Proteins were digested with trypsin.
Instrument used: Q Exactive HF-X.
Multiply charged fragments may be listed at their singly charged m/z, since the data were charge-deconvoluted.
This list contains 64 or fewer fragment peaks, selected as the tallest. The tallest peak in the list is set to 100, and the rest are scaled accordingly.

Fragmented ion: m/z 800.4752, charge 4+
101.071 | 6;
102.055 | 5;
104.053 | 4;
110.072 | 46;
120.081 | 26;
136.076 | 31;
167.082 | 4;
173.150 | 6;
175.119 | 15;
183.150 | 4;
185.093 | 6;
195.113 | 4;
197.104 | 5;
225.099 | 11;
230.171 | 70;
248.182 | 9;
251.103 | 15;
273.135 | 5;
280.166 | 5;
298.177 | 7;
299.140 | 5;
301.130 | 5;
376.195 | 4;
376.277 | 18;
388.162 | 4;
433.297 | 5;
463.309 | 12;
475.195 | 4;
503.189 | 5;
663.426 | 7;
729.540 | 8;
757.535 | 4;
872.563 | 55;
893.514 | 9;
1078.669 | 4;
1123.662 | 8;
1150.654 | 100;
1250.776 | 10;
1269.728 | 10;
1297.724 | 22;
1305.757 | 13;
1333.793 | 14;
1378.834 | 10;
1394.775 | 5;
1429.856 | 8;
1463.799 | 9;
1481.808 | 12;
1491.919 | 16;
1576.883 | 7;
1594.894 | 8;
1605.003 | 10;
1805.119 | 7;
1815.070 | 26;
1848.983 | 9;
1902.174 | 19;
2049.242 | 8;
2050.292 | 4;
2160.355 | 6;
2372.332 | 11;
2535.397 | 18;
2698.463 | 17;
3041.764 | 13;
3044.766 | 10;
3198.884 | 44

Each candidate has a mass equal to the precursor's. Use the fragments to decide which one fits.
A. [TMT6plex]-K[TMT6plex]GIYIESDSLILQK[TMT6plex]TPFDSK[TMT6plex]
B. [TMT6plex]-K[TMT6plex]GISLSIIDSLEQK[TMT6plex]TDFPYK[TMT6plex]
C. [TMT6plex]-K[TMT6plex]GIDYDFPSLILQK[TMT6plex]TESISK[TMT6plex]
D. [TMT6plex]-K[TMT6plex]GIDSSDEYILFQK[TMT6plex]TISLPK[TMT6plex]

Final answer: C, [TMT6plex]-K[TMT6plex]GIDYDFPSLILQK[TMT6plex]TESISK[TMT6plex]. Number of matched b and y ions: 3 for A, 2 for B, 18 for C and 3 for D.

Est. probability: 99%
Peak identities: 101.071 [immonium Q] | 102.055 [immonium E] | 120.081 [immonium F] | 136.076 [immonium Y] | 167.082 [internal-PS-H2O] | 185.093 [internal-PS] | 230.171 [intact tag] | 280.166 [internal-PSL-H2O] | 298.177 [internal-PSL] | 376.277 [y1] | 463.309 [y2] | 663.426 [y4] | 729.540 [a3] | 757.535 [b3] | 872.563 [b4] | 893.514 [y6] | 1150.654 [b6] | 1250.776 [y7] | 1269.728 [a7] | 1297.724 [b7] | 1378.834 [y8] | 1394.775 [b8] | 1463.799 [b9-H2O] | 1481.808 [b9] | 1491.919 [y9] | 1576.883 [b10-H2O] | 1594.894 [b10] | 1605.003 [y10] | 1805.119 [y12] | 1902.174 [y13] | 2049.242 [y14] | 3198.884 [precursor]